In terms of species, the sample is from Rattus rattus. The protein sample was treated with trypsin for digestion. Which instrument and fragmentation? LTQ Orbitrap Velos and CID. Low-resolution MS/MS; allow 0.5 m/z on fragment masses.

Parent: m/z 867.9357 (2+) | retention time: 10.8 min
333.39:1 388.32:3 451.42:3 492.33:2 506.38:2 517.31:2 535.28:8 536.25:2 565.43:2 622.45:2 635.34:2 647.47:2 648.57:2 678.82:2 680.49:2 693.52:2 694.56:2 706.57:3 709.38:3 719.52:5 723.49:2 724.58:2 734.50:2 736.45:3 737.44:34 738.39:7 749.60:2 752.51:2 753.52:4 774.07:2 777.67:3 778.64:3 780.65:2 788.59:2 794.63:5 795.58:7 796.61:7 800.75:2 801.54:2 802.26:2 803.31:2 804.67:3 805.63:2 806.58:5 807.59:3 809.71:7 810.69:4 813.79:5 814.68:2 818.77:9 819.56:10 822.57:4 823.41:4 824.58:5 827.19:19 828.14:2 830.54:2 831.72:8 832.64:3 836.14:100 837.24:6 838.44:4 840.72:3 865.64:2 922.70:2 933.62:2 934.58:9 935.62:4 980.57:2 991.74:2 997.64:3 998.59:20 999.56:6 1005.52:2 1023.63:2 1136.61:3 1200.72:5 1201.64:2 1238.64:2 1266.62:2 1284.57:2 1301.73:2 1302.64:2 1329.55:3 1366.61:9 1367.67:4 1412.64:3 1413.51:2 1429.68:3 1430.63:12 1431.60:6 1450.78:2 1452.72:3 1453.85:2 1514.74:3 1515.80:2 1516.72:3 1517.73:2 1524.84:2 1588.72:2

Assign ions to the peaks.
451.42 y1
535.28 b2
536.25 b2 M+1
694.56 y3-H2O
709.38 a4
719.52 b4-H2O
737.44 b4
738.39 b4 M+1
794.63 b5
795.58 y4-H2O
922.70 b7
998.59 y7
999.56 y7 M+1
1200.72 y9
1201.64 y9 M+1
1284.57 b10

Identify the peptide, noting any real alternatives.
[iTRAQ8plex]-TESDGAGTM[Oxidation]NK[iTRAQ8plex] [0.90]

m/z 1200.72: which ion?
You are looking at y9 at m/z 1200.72, which corresponds to the last 9 residues (SDGAGTMNK), charge 1+.